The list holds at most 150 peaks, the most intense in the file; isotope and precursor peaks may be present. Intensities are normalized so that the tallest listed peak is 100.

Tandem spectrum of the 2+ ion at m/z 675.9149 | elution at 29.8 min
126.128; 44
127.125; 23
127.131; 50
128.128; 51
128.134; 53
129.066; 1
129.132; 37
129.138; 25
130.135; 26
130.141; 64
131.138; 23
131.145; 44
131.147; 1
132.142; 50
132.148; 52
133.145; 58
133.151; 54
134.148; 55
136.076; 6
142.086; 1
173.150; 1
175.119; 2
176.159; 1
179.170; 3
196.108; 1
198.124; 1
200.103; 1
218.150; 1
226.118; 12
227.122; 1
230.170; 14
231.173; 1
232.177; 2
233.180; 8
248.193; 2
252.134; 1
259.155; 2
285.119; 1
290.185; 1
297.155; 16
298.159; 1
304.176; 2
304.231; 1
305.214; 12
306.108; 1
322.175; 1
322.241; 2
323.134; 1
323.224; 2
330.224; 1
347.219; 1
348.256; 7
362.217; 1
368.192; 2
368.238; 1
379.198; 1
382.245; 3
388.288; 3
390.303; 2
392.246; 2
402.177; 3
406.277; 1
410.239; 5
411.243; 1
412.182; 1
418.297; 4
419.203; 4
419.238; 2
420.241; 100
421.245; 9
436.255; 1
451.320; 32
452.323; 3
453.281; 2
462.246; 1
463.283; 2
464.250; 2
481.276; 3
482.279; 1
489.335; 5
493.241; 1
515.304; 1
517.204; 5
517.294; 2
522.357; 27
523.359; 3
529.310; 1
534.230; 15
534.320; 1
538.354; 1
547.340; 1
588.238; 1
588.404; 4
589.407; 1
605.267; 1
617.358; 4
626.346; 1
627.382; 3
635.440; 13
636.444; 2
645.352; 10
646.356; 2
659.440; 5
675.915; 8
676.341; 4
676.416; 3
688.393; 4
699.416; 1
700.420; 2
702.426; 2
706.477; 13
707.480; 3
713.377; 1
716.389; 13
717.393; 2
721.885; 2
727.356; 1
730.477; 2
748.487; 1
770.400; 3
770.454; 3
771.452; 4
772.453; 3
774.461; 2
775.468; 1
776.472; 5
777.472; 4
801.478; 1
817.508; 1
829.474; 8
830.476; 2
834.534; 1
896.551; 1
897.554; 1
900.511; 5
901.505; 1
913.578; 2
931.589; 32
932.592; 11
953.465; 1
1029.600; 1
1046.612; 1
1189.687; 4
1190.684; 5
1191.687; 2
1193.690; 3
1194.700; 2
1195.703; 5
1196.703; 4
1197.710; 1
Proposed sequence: (tmtpro)-DPQALAK(tmtpro)
Match confidence: almost certain, 99%
Chemical formula: C48[13C]14H105N11[15N]4O17 | Monoisotopic mass: 1349.8164 Da | Share of listed intensity explained: 83% | Neutral mass: 1349.815 Da | Order not fixed by the main ion series: none
Fragment matches: 451.320 y1+ | 522.357 y2+ | 635.440 y3+ | 706.477 y4+ | 834.534 y5+ | 931.589 y6+ | 420.241 b1+ | 517.294 b2+ | 645.352 b3+ | 716.389 b4+ | 829.474 b5+ | 900.511 b6+ | 817.508 y5-NH3+ | 392.246 a1+ | 617.358 a3+ | 688.393 a4+ | 801.478 a5+ | 675.915 precursor++ | 198.124 internal PQ-CO | 200.103 internal QA | 226.118 internal PQ | 297.155 internal PQA | 410.239 internal PQAL | 481.276 internal PQALA | 305.214 tag ion | 126.128 tag reporter | 127.125 tag reporter | 127.131 tag reporter | 128.128 tag reporter | 128.134 tag reporter | 129.132 tag reporter | 129.138 tag reporter | 130.135 tag reporter | 130.141 tag reporter | 131.138 tag reporter | 131.145 tag reporter | 131.147 tag reporter | 132.142 tag reporter | 132.148 tag reporter | 133.145 tag reporter | 133.151 tag reporter | 134.148 tag reporter | 227.122 internal PQ isotope | 298.159 internal PQA isotope | 411.243 internal PQAL isotope | 421.245 b1+ isotope | 452.323 y1+ isotope | 482.279 internal PQALA isotope | 523.359 y2+ isotope | 636.444 y3+ isotope | 646.356 b3+ isotope | 676.416 precursor++ isotope | 707.480 y4+ isotope | 717.393 b4+ isotope | 830.476 b5+ isotope | 932.592 y6+ isotope

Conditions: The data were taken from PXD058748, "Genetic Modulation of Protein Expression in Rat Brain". This one is from Rattus norvegicus. Sample details: material: whole brain. The digestion used trypsin. Spectra from Orbitrap Fusion, fragmentation method HCD.